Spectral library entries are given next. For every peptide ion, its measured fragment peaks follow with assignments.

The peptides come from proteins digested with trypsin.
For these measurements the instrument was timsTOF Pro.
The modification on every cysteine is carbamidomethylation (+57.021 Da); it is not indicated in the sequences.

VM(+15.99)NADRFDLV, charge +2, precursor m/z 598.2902
247.117, 7
361.133, 10
431.236, 7
465.197, 8
483.713, 13
499.238, 7
507.755, 11
534.232, 14
539.748, 7 (b9 2+)
540.246, 17 (y9-NH3 2+)
639.322, 12
647.298, 7
649.363, 7 (y5)
704.390, 8
719.302, 33
747.393, 9
764.384, 27 (y6)
785.307, 15
802.350, 7
806.410, 13
832.393, 12
834.363, 14
835.420, 47 (y7)
845.433, 16
850.391, 23 (b7)
866.335, 44
901.415, 26 (b8-CH4SO)
931.458, 12 (y8-H2O)
934.447, 8
945.514, 8
949.467, 100 (y8)
965.406, 95 (b8)
979.424, 7
980.415, 17
1008.496, 7
1032.520, 33
1078.495, 34 (b9)
1097.502, 16
1107.469, 14
1131.570, 41
Match probability: 0.99

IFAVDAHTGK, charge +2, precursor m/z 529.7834
233.165, 18 (a2)
261.159, 17 (b2)
332.196, 13 (b3)
397.181, 6
424.229, 11 (y4-H2O)
425.177, 8 (int(DAHT))
431.245, 6
442.237, 34 (y4)
476.258, 7
494.224, 23
495.244, 12
513.278, 28 (y5)
514.274, 10
551.248, 14
592.260, 11
595.276, 42
597.388, 7
599.273, 11
610.287, 17 (y6-H2O)
613.304, 19
628.302, 66 (y6)
631.309, 7
634.359, 9
641.298, 18
643.316, 7
652.305, 14
671.334, 7
709.359, 27 (y7-H2O)
727.367, 53 (y7)
742.340, 19
762.389, 8
780.392, 44 (y8-H2O)
798.403, 100 (y8)
817.370, 7
896.360, 14
902.464, 7
928.465, 20
945.471, 89 (y9)
955.463, 11
956.368, 7
Match probability: 0.99

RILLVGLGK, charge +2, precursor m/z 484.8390
326.733, 5 (b6 2+)
366.276, 4
374.237, 11 (y4)
379.785, 8
440.232, 5
466.824, 7
468.366, 8
475.832, 4 (prec-H2O 2+)
479.327, 5 (b4-NH3)
496.355, 40 (b4)
548.405, 5
550.398, 6
567.434, 22
576.312, 5
579.401, 9
587.385, 5
593.373, 5
595.422, 14 (b5)
624.451, 26 (a6)
635.426, 16 (b6-NH3)
651.463, 5
652.441, 85 (b6)
663.454, 7
699.466, 8 (y7)
733.499, 7
737.534, 86 (a7)
743.473, 5
747.515, 6 (b7-H2O)
764.513, 7
765.528, 66 (b7)
778.535, 7
780.465, 5
794.562, 20
805.529, 12 (b8-NH3)
813.559, 5
822.552, 22 (b8)
824.533, 16
839.558, 14
968.657, 100 (prec)
1213.848, 9
Match probability: 0.90